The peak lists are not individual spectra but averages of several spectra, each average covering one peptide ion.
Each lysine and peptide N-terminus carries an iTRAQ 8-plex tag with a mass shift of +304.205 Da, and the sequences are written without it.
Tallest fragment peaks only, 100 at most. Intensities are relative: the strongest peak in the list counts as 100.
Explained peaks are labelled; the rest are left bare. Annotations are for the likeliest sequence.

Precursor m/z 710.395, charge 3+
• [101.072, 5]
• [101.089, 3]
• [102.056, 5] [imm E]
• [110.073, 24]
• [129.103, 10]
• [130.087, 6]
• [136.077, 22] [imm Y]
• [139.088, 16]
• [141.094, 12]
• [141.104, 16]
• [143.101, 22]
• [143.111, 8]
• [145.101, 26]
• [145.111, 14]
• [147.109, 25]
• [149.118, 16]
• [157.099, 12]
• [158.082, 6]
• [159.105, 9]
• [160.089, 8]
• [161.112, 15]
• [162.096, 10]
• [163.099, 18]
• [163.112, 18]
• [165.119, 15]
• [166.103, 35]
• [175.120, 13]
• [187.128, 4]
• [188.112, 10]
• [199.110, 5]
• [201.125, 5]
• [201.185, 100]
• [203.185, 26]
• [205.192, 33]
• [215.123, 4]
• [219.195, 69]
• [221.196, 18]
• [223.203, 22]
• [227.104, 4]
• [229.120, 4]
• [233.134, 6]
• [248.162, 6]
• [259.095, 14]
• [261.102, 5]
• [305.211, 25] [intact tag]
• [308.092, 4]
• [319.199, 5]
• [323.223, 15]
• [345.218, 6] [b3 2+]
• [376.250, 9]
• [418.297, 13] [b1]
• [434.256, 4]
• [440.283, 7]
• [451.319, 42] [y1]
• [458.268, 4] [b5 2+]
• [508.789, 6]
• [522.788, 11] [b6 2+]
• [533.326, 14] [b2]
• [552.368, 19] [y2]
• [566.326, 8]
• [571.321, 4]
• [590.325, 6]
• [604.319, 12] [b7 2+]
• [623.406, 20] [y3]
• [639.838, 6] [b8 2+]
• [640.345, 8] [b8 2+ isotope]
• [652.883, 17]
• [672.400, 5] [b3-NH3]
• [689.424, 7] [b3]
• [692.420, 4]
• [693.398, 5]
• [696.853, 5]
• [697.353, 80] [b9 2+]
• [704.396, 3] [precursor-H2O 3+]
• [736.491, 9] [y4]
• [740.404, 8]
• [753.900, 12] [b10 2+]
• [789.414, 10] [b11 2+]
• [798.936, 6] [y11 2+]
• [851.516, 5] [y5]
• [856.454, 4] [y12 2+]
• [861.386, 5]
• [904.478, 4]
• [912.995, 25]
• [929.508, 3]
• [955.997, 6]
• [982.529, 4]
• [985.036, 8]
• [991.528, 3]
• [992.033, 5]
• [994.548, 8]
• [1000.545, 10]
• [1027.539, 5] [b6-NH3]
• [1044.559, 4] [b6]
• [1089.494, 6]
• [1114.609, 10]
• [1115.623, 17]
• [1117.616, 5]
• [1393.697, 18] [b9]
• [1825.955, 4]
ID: IDRPEEYADIATK - 0.99
Mods: only the fixed ones
Chemical formula: C80[13C]14H153N23[15N]2O30
Monoisotopic mass: 2128.1626 Da
Source protein: UPF0227 protein YcfP (ycfP, P0A8E1)
Protein positions: 102-114
Stretches of unproven order: P4-E5

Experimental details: Biological source: Escherichia coli. MS2 fragmentation method: HCD.